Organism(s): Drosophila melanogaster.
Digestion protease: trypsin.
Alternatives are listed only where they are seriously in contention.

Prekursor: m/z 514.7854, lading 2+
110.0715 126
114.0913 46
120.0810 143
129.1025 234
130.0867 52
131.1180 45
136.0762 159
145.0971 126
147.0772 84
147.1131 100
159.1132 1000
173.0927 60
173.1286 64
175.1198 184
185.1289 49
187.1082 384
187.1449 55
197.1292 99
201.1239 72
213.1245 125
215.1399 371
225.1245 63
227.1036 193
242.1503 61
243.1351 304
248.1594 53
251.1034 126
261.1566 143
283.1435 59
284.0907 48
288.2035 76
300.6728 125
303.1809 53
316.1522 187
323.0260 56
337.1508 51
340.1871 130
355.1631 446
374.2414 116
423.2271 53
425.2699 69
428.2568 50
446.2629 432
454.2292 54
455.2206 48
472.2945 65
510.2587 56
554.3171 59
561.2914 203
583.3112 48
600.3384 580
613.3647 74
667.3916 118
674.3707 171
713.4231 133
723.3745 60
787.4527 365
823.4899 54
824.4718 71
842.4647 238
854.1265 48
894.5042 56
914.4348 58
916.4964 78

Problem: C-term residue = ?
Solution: That is lysine (K).

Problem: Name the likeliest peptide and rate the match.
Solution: SVELPEINK
How sure: confident, 99%

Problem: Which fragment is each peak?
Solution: 147.1131 is y(1); 261.1566 is y(2); 374.2414 is y(3); 600.3384 is y(5); 300.6728 is y(5)^2; 713.4231 is y(6); 842.4647 is y(7); 187.1082 is b(2); 316.1522 is b(3); 129.1025 is y(1)-H2O; 130.0867 is y(1)-NH3; 583.3112 is y(5)-NH3; 159.1132 is a(2); 340.1871 is int(ELP); 454.2292 is int(PEIN)

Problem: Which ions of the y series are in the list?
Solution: y1, y2, y3, y5, y6 and y7.